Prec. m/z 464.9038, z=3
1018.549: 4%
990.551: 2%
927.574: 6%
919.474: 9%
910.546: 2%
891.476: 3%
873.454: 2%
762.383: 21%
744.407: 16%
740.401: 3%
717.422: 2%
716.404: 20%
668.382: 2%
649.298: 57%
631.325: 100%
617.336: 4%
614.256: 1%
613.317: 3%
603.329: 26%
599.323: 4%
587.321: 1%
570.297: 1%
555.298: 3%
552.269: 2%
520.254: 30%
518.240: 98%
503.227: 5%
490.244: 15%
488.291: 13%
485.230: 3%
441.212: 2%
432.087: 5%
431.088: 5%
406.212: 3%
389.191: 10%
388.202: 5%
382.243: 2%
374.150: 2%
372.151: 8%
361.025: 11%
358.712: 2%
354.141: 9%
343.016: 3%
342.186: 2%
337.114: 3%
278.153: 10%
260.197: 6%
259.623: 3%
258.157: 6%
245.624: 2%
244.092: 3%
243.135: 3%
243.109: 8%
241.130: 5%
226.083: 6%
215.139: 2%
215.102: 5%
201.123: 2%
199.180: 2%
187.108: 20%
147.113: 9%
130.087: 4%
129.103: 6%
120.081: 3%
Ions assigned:
147.113	y1 +K
278.153	y2 +M
406.212	y3 +Q
520.254	y4 +N
649.298	y5 +E
762.383	y6 +L
258.157	b2 +TR
518.240	b4 +ME
259.623	b4²⁺
631.325	b5 +L
744.407	b6 +L
873.454	b7 +E
129.103	y1-H2O
130.087	y1-NH3
388.202	y3-H2O
503.227	y4-NH3
241.130	b2-NH3
613.317	b5-H2O
490.244	a4
603.329	a5
215.139	internal EL-CO
226.083	internal EN-H2O
243.109	internal NQ
243.135	internal EL
244.092	internal EN
354.141	internal ENQ-H2O
372.151	internal ENQ
374.150	internal NQM
Suggested sequence: TRMELLENQMK
Conf.: firm, 99%
Theoretical neutral mass: 1391.6901 Da
Precursor mass error: -0.4 ppm
Cleavages seen: 8 of 10
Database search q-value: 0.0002
Order not fixed by the main ion series: T1-R2, M3-E4

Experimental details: The study covers Spodoptera frugiperda and Trichoplusia ni. The sample: strain: High Five; material: cells; extract: tryptic peptides, high pH reversed-phase prefractionated; method: MaxQuant Andromeda peak list, HCD FTMS. Cleaved with trypsin. Note that fragments of known charge are reported as if singly charged.